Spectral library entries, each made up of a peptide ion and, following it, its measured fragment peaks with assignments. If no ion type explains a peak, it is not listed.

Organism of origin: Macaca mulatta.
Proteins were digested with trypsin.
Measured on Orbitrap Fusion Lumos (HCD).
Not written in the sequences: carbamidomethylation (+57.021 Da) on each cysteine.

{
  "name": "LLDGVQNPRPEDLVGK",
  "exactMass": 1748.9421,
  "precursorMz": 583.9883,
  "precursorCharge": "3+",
  "msms": [[147.112, 11, "y1"], [199.180, 55, "a2"], [204.134, 18, "y2"], [227.176, 11, "b2"], [416.284, 7, "y4"], [626.831, 9, "y11(2+)"], [627.332, 9, "y11(2+) iso1"], [704.875, 40, "y13(2+)"], [762.390, 100, "y14(2+)"], [818.934, 13, "y15(2+)"], [819.431, 15, "b8-H2O"], [1010.564, 11, "y9"]]
}
Assignment confidence: almost certain

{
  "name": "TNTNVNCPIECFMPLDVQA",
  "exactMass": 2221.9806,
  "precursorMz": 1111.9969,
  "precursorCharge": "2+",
  "msms": [[183.150, 22, "int(PI-CO)"], [187.108, 11, "int(DV-CO)"], [200.103, 47, "y2-H2O"], [201.087, 38, "y2-NH3"], [211.145, 14, "int(PI)"], [215.103, 6, "int(DV)"], [216.099, 16, "b2"], [218.114, 31, "y2"], [228.135, 16, "int(VQ)"], [275.081, 7, "int(NC)"], [315.169, 5, "int(TNV)"], [317.183, 7, "y3"], [326.172, 100, "int(PLD)"], [340.188, 10, "int(PIE)"], [343.162, 7, "int(DVQ)"], [371.177, 5, "int(CPI)"], [413.180, 6, "b4-H2O"], [419.140, 6, "int(ECF-H2O)"], [425.241, 44, "int(PLDV)"], [429.212, 5, "int(NTNV)"], [431.191, 9, "b4"], [437.150, 6, "int(ECF)"], [439.149, 8, "int(CFM)"], [457.215, 14, "int(MPLD)"], [500.219, 14, "int(CPIE)"], [512.248, 6, "b5-H2O"], [513.234, 8, "b5-NH3"], [530.258, 21, "b5"], [553.300, 31, "int(PLDVQ)"], [625.323, 8, "y6-NH3"], [627.280, 9, "b6-NH3"], [642.348, 71, "y6"], [644.306, 8, "b6"], [647.289, 12, "int(PIECF)"], [773.388, 11, "y7"], [778.327, 18, "int(PIECFM)"], [786.321, 7, "b7-H2O"], [787.308, 16, "b7-NH3"], [804.331, 27, "b7"], [997.443, 7, "b9-NH3"], [1014.468, 8, "b9"], [1103.493, 9, "prec-NH3(2+)"], [1126.496, 7, "b10-NH3"], [1143.512, 6, "b10"], [1303.539, 6, "b11"], [1433.579, 8, "b12-NH3"], [1450.614, 6, "b12"], [1564.629, 8, "b13-NH3"], [1581.641, 8, "b13"]]
}
Assignment confidence: almost certain